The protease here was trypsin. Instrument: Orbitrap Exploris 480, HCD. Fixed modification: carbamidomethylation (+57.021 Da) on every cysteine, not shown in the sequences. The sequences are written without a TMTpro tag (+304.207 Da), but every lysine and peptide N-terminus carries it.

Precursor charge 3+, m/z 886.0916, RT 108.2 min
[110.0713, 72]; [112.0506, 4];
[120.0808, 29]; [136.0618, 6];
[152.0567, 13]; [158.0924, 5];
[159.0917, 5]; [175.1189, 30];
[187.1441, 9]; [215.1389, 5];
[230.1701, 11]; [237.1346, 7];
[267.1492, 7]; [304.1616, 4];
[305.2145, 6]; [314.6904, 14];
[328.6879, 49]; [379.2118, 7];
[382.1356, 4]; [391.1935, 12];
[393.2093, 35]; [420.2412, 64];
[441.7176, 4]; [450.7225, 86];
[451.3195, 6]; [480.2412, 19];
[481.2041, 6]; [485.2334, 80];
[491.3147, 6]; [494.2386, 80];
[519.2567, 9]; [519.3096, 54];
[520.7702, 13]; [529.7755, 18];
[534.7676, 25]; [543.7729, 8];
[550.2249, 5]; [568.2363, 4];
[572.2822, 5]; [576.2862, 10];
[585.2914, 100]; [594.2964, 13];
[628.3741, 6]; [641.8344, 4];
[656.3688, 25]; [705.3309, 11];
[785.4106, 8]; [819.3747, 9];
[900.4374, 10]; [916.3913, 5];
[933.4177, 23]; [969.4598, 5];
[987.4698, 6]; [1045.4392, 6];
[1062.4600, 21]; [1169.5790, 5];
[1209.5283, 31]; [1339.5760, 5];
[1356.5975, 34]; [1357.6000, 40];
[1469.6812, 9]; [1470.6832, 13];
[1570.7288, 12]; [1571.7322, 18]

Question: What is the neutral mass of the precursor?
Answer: In daltons, 2655.253, from (m/z − 1.00728) × 3.

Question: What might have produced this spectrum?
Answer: DVHEDSVTIFFENNWQSER, confident

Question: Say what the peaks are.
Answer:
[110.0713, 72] imm H; [112.0506, 4] unknown;
[120.0808, 29] imm F; [136.0618, 6] unknown;
[152.0567, 13] unknown; [158.0924, 5] y1-NH3;
[159.0917, 5] imm W; [175.1189, 30] y1;
[187.1441, 9] TI-CO internal; [215.1389, 5] TI internal;
[230.1701, 11] unknown; [237.1346, 7] VH internal;
[267.1492, 7] unknown; [304.1616, 4] y2;
[305.2145, 6] tag ion; [314.6904, 14] unknown;
[328.6879, 49] b3^2; [379.2118, 7] unknown;
[382.1356, 4] HED internal; [391.1935, 12] y3;
[393.2093, 35] b4^2; [420.2412, 64] b1;
[441.7176, 4] b5-H2O^2; [450.7225, 86] b5^2;
[451.3195, 6] unknown; [480.2412, 19] unknown;
[481.2041, 6] VHED internal; [485.2334, 80] b6-H2O^2;
[491.3147, 6] a2; [494.2386, 80] b6^2;
[519.2567, 9] y4; [519.3096, 54] b2;
[520.7702, 13] unknown; [529.7755, 18] unknown;
[534.7676, 25] b7-H2O^2; [543.7729, 8] b7^2;
[550.2249, 5] unknown; [568.2363, 4] unknown;
[572.2822, 5] unknown; [576.2862, 10] unknown;
[585.2914, 100] b8-H2O^2; [594.2964, 13] b8^2;
[628.3741, 6] a3; [641.8344, 4] b9-H2O^2;
[656.3688, 25] b3; [705.3309, 11] y5;
[785.4106, 8] b4; [819.3747, 9] y6;
[900.4374, 10] b5; [916.3913, 5] y7-NH3;
[933.4177, 23] y7; [969.4598, 5] b6-H2O;
[987.4698, 6] b6; [1045.4392, 6] y8-NH3;
[1062.4600, 21] y8; [1169.5790, 5] b8-H2O;
[1209.5283, 31] y9; [1339.5760, 5] y10-NH3;
[1356.5975, 34] y10; [1357.6000, 40] y10+i;
[1469.6812, 9] y11; [1470.6832, 13] y11+i;
[1570.7288, 12] y12; [1571.7322, 18] y12+i

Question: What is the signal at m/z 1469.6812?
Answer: m/z 1469.6812 is assigned as y11, that is, the last 11 residues (IFFENNWQSER), charge 1+.

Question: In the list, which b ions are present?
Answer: b1, b2, b3, b4, b5, b6, b7 and b8.

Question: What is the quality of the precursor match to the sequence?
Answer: The calculated m/z equals 886.0915; accordingly, the error equals +0.1 ppm.